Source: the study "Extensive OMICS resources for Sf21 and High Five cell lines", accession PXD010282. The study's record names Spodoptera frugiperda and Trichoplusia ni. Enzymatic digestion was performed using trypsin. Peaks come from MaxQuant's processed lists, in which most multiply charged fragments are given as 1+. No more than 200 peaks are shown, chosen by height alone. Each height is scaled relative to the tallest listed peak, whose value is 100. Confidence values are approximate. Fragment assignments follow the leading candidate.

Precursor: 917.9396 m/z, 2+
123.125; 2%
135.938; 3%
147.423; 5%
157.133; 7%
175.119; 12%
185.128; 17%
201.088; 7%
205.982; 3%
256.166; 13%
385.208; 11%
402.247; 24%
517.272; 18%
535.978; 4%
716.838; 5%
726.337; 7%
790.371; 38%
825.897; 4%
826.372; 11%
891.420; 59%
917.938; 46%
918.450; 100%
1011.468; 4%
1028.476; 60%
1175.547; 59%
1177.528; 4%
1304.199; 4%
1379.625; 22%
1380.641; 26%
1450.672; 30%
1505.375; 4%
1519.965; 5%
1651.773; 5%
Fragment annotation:
a2	157.133
y1	175.119
b2	185.128
int AE	201.088
b3	256.166
b4	385.208
y3	402.247
y4	517.272
y13-H2O^2	716.838
y7	790.371
y8	891.420
precursor^2	917.938
y9	1028.476
y10	1175.547
y12	1379.625
y13	1450.672
Peptide call: ALAEAGFFHTGTDDQVR
Estimated confidence: 0.99
Chemical formula: C80H119N23O27
Theoretical neutral mass: 1833.8646 Da
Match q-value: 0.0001
Observed mass: 1833.865 Da
Order not shown by the fragments: A1-L2, G6-F7, G11-D13, Q15-V16